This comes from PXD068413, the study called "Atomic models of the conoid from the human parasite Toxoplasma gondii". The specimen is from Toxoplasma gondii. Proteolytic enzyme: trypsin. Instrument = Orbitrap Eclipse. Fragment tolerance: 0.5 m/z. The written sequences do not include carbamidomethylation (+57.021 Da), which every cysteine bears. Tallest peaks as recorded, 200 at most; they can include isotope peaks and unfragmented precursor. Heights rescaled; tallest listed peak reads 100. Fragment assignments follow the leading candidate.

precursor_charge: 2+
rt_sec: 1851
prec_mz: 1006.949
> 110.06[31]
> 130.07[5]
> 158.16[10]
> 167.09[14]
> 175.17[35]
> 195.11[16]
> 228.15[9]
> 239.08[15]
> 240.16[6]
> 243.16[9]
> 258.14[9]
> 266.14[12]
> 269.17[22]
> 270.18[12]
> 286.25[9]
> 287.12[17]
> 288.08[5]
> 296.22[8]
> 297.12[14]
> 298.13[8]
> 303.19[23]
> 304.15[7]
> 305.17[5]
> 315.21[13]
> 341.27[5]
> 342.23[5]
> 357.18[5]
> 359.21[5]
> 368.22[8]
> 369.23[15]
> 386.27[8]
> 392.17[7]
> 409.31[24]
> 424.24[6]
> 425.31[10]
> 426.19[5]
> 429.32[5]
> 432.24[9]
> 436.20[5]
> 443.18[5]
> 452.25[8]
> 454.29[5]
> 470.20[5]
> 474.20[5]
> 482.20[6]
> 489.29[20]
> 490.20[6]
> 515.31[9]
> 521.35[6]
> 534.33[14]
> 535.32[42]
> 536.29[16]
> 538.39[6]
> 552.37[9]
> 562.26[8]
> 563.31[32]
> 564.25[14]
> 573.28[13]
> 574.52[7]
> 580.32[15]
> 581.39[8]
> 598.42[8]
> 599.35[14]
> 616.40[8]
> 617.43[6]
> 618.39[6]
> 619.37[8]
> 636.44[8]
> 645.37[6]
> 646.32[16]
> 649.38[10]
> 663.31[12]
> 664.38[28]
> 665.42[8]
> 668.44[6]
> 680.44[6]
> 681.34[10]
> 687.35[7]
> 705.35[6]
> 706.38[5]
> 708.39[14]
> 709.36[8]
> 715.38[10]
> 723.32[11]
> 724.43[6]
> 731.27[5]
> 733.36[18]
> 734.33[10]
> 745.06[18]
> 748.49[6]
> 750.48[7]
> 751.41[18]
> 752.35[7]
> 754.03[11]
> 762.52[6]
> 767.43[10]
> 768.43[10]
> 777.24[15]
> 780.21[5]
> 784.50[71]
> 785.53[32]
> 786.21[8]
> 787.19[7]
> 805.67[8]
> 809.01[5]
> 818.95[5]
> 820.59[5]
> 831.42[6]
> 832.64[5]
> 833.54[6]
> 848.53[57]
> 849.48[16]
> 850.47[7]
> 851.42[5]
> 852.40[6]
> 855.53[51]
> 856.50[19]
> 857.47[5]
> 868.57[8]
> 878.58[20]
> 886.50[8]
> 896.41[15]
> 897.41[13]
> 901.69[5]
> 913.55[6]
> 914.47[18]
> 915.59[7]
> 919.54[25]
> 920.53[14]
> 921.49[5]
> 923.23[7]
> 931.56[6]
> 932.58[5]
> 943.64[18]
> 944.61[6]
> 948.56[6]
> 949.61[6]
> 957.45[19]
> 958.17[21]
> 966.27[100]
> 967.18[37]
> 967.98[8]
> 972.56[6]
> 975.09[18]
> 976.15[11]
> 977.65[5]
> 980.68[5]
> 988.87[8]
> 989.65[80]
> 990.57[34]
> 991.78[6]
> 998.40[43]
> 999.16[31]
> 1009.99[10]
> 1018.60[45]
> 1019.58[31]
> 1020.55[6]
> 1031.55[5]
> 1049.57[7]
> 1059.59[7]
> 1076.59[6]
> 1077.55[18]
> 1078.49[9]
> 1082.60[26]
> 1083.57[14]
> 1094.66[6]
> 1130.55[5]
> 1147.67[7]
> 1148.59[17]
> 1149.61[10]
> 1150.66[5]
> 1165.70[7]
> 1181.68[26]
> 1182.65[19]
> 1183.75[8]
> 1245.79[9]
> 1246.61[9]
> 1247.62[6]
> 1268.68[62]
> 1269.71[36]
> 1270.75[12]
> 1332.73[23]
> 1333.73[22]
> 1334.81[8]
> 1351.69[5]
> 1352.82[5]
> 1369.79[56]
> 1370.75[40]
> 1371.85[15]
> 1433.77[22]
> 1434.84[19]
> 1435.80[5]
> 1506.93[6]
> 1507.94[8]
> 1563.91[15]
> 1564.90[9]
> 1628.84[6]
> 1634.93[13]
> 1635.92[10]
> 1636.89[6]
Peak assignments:
* 175.17 = y1
* 303.19 = y2
* 432.24 = y3
* 680.44 = y5
* 848.53 = y7
* 919.54 = y8
* 1082.60 = y9
* 1245.79 = y10
* 1332.73 = y11
* 1433.77 = y12
* 315.21 = b2
* 386.27 = b3
* 443.18 = b4
* 580.32 = b5
* 681.34 = b6
* 768.43 = b7
* 931.56 = b8
* 1094.66 = b9
* 1165.70 = b10
* 158.16 = y1-NH3
* 286.25 = y2-NH3
* 831.42 = y7-NH3
* 297.12 = b2-H2O
* 368.22 = b3-H2O
* 369.23 = b3-NH3
* 425.31 = b4-H2O
* 563.31 = b5-NH3
* 664.38 = b6-NH3
* 750.48 = b7-H2O
* 913.55 = b8-H2O
* 914.47 = b8-NH3
* 1076.59 = b9-H2O
* 1077.55 = b9-NH3
* 1147.67 = b10-H2O
* 1148.59 = b10-NH3
* 287.12 = a2
* 552.37 = a5
* 663.31 = b6-H2O or y5-NH3
* 751.41 = y6 or b7-NH3
* 998.40 = p-H2O 2+
* 110.06 = immonium H
* 564.25 = b5-NH3 M+1
* 665.42 = b6-NH3 M+1
* 849.48 = y7 M+1
* 915.59 = b8-NH3 M+1
* 920.53 = y8 M+1
* 1078.49 = b9-NH3 M+1
* 1083.57 = y9 M+1
* 1149.61 = b10-NH3 M+1
* 1246.61 = y10 M+1
Best hit: QWAGHTSYYAPATM[Oxidation]EQR (99%)
Mods: oxidation on M14; Chemical formula: C88H125N25O28S; Intensity explained: 28%; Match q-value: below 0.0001; Protein match: Uncharacterized protein (TGME49_235380, S8EZW4); Residues: 90-106; Taxon: Toxoplasma gondii; Measured neutral mass: 2011.883 Da